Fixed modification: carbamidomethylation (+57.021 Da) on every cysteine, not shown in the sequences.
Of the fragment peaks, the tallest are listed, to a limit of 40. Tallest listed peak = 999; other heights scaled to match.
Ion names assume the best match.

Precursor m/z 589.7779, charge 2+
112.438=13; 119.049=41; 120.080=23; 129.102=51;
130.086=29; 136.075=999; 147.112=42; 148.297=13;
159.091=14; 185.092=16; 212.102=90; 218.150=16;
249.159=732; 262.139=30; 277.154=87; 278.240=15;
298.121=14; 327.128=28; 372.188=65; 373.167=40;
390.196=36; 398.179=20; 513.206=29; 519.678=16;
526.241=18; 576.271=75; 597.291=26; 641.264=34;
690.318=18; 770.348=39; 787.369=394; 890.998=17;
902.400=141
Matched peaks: y1 147.112; y2 262.139; y3 390.196; y4 576.271; y5 690.318; y6 787.369; y7 902.400; b2 277.154; y1-H2O 129.102; y1-NH3 130.086; y3-H2O 372.188; y3-NH3 373.167; y6-NH3 770.348; a2 249.159; internal-PN 212.102; internal-DPN 327.128; internal-PNW 398.179; internal-DPNW 513.206; internal-PNWQ 526.241; internal-PNWQD 641.264; Y immonium 136.075; W immonium 159.091
Candidate: YIDPNWQDK
Confidence in the match: firm, 99%
Formula: C54H75N13O17
Monoisotopic mass: 1177.5404 Da
Intensity explained: 93%
Bond coverage: 7 of 8
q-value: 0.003
Order not fixed by the main ion series: Y1-I2

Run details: Proteolytic enzyme: trypsin. Instrument: Q Exactive. Fragments with a clear isotope pattern were recalculated as singly charged ions.